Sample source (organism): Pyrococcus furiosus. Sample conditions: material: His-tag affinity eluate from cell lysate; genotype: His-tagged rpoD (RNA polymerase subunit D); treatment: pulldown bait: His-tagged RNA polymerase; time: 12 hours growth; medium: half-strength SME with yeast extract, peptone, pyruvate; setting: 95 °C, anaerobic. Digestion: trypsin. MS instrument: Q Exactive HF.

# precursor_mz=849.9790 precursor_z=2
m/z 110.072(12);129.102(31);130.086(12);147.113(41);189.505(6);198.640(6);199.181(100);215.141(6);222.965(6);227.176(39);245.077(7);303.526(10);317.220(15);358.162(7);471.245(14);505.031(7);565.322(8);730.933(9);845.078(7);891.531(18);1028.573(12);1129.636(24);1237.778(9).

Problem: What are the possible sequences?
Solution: LIEDVTHYLNALGIK - near certain, 99%

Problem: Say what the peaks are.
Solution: y1 +K = 147.113, y3 +GI = 317.220, y8 = 891.531, y10 +TH = 1129.636, y10++ = 565.322, b2 +LI = 227.176, b4 +ED = 471.245, y1-H2O = 129.102, y1-NH3 = 130.086, a2 = 199.181, ED internal = 245.077, IED internal = 358.162, imm(H) = 110.072

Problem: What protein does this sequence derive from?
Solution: Vitamin B12-dependent ribonucleoside-diphosphate reductase (rnr, E7FHX6), residues 569 to 583.

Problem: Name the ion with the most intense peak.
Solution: The peak at m/z 199.181 is the ion a2, which here means the first 2 residues (LI), charge 1+, minus CO.

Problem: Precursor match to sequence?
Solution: The calculated m/z comes out at 849.9749, for an error of +4.8 ppm.

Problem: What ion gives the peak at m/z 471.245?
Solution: Ion: b4. m/z: 471.245. Corresponds to the first 4 residues (LIED), charge 1+.